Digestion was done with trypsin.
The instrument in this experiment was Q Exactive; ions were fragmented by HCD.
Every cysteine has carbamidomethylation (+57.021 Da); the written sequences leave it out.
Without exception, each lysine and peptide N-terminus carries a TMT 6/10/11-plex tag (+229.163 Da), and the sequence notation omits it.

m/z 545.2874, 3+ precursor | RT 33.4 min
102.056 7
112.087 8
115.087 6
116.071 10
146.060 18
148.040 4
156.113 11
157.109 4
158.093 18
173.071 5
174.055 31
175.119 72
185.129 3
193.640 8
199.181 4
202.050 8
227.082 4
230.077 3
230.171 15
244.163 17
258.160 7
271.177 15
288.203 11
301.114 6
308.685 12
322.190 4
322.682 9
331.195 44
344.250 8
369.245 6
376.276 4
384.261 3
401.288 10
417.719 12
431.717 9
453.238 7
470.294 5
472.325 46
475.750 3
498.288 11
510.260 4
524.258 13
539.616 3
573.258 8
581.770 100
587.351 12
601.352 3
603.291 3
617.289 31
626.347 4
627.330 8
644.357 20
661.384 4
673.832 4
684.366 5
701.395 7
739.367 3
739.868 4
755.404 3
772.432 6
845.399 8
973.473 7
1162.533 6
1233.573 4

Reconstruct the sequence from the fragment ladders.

A neutral mass of 1632.840 Da follows from the precursor at m/z 545.2874 with charge 3+.

The y ladder begins at 19.018 (water plus a proton) and is read from the C-terminus:
y1 175.119: +156.101 = R
y2 288.203: +113.084 = L/I
y3 401.288: +113.085 = L/I
y4 472.325: +71.037 = A
y5 587.351: +115.026 = D
y6 701.395: +114.044 = N
y7 772.432: +71.037 = A
Subtracting the last y ion from MH+: 861.42 = residues left unassigned

b series (read from the N-terminus; start 1.007, a proton):
b(n) 644.357: +643.350 = residues left unassigned
b(n) 1162.533: +518.176 = residues left unassigned
b(n) 1233.573: +71.040 = A
From the last b ion to the whole peptide (MH+, less water): 382.26 = residues left unassigned

The complement of y 772.432 lies 218.07 from b 644.357: a gap (could be A + M(+15.99), or M + S, in either order)

Reading, N- to C-terminus: <gap 643.350><gap 218.07>ANDALLR (unresolved stretches are given as masses). Each L may be isoleucine.

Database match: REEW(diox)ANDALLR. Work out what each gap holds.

643.350: (tmt)-REE, 643.349 by calculation
218.07: W(diox), 218.069 by calculation
Calculated mass 1632.842 Da; observed 1632.840 Da.

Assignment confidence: 0.90
Assignments:
- b7++, 581.770
- y1+, 175.119
- y4+, 472.325
- b8++, 617.289
- b3+, 644.357
- y1-NH3+, 158.093
- tag ion, 230.171
- y2-NH3+, 271.177
- b6++, 524.258
- y5+, 587.351
- y2+, 288.203
- b2-NH3+, 498.288
- y3+, 401.288
- b4++, 431.717
- b3++, 322.682
- b1++, 193.640
- b7-NH3++, 573.258
- b4-NH3+, 845.399
- imm R-NH3, 112.087
- b3-NH3+, 627.330
- imm E, 102.056
- b2++, 258.160
- y6+, 701.395
- y8-NH3+, 973.473
- y7+, 772.432
- b7+, 1162.533
- internal-AND, 301.114
- y6-NH3+, 684.366
- b3-H2O+, 626.347
- b8+, 1233.573
- b9++, 673.832
- y1-H2O+, 157.109
- internal-ND, 230.077
- y7-NH3+, 755.404
- internal-AL, 185.129
- parent-NH3+++, 539.616
- y3-NH3+, 384.261